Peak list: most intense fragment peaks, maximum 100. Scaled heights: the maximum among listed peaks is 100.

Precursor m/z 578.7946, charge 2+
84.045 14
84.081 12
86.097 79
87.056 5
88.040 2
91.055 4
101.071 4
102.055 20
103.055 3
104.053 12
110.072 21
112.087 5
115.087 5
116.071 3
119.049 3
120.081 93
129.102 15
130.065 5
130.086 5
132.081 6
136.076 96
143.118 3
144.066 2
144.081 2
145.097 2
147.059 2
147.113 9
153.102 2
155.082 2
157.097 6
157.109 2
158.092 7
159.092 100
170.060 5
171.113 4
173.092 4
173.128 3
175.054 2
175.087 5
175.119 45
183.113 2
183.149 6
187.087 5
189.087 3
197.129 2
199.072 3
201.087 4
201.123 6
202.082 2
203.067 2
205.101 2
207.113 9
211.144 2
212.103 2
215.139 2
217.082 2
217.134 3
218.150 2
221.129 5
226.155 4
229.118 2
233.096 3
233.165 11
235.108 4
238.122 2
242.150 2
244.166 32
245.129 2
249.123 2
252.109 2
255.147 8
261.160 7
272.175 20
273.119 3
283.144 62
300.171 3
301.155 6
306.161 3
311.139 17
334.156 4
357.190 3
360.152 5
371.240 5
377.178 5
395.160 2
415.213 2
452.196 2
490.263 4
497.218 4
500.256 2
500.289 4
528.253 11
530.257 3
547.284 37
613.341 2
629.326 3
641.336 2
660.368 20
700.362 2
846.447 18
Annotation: 86.097: imm. L/I | 88.040: imm. D | 112.087: imm. R-NH3 | 120.081: imm. F | 136.076: imm. Y | 143.118: internal-IG-CO | 157.109: y1-H2O | 158.092: y1-NH3 | 159.092: imm. W | 171.113: internal-IG | 173.128: internal-LS-CO | 175.119: y1 | 183.113: internal-LS-H2O | 201.123: internal-LS | 203.067: internal-SD | 272.175: internal-WI-CO | 273.119: y2-NH3 | 283.144: a2 | 300.171: internal-WI | 306.161: internal-FW-CO | 311.139: b2 | 334.156: internal-FW | 357.190: internal-WIG | 360.152: y3-NH3 | 377.178: y3 | 415.213: y7-NH3(2+) | 490.263: y4 | 497.218: b3 | 530.257: y5-NH3 | 547.284: y5 | 660.368: y6 | 846.447: y7
Suggested sequence: YFWIGLSDR
How sure: very high
PTMs: none | Monoisotopic mass: 1155.5713 Da | Matched intensity: 65% | Bond coverage: 6 of 8 | Peptide ends: one end was not made by the enzyme | Order taken from the database: Y1-F2, S7-D8

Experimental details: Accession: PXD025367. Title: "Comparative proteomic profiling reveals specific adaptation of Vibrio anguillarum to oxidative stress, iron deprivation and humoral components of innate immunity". Experimental condition: organism: Vibrio anguillarum. Proteins were subjected to digestion with trypsin. Acquired on Q Exactive with HCD.